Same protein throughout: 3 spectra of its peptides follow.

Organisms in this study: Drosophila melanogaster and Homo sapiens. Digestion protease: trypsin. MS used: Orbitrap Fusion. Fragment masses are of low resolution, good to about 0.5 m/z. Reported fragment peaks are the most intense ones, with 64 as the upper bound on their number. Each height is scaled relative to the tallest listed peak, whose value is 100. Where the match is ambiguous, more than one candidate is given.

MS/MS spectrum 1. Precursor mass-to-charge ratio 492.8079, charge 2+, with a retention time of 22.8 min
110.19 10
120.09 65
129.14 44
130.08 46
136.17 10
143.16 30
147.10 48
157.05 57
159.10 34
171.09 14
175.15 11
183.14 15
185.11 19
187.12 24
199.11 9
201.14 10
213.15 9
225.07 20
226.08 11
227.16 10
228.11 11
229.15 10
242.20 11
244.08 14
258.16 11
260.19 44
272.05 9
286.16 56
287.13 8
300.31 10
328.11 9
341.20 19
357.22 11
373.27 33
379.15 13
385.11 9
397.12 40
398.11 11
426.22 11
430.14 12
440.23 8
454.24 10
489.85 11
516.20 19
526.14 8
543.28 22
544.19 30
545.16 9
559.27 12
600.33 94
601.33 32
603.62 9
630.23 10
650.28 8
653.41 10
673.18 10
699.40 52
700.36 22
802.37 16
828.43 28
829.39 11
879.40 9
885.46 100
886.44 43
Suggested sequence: VGEVGGLLLK
Conf.: 99%
Peak annotations: {"129.14": "a2 or y1-18", "147.10": "y1", "157.05": "b2", "258.16": "a3", "260.19": "y2", "286.16": "b3", "357.22": "a4", "373.27": "y3", "385.11": "b4", "543.28": "y5", "600.33": "y6", "601.33": "y6 M+1", "699.40": "y7", "700.36": "y7 M+1", "828.43": "y8", "829.39": "y8 M+1", "885.46": "y9", "886.44": "y9 M+1"}

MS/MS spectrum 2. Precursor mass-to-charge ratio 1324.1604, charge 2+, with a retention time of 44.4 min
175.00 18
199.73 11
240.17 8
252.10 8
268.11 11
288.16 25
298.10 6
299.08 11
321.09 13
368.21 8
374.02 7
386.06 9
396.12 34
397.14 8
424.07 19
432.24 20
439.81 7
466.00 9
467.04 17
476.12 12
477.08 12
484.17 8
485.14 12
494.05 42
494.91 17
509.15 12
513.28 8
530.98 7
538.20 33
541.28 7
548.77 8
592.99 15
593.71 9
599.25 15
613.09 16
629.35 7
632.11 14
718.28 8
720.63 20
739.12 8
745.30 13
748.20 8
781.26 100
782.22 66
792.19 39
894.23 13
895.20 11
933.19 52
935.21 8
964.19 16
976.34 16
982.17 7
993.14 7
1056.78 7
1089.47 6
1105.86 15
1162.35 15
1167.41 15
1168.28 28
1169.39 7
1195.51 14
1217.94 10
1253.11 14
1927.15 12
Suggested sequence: (-17.03)-QDVPAVQAALEFLDSSVLPAHWDR
Conf.: 99%
Peak annotations: {"175.00": "y1", "298.10": "a3", "466.00": "a5", "476.12": "y3", "494.05": "b5", "494.91": "b5 M+1", "592.99": "b6", "613.09": "y4", "781.26": "y6", "792.19": "b8", "894.23": "y7", "976.34": "b10", "1167.41": "y10"}

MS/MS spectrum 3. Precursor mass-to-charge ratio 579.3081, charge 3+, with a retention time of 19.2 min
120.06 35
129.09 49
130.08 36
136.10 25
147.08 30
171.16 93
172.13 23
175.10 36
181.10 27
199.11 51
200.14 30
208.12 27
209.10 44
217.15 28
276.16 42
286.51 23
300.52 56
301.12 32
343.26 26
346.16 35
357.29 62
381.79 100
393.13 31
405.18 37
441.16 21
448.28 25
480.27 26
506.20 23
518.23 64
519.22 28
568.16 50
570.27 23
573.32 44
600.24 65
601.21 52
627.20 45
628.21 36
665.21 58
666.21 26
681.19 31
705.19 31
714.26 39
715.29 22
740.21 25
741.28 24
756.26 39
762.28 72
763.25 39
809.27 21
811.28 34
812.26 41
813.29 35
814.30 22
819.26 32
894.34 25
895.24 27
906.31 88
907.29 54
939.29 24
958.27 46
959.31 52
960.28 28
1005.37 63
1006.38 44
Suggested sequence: QPPASHIVGSPFIETR
Conf.: 99%
Peak annotations: {"120.06": "Imm-F", "175.10": "y1", "276.16": "y2", "405.18": "y3", "448.28": "y12^3+", "518.23": "y4", "519.22": "y4 M+1", "573.32": "precursor-18^3+", "665.21": "y5", "756.26": "y14^2+", "762.28": "y6", "763.25": "y6 M+1", "906.31": "y8", "907.29": "y8 M+1", "1005.37": "y9", "1006.38": "y9 M+1"}

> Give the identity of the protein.
Hat-trick, isoform D (htk, Q9VWP5, Drosophila melanogaster).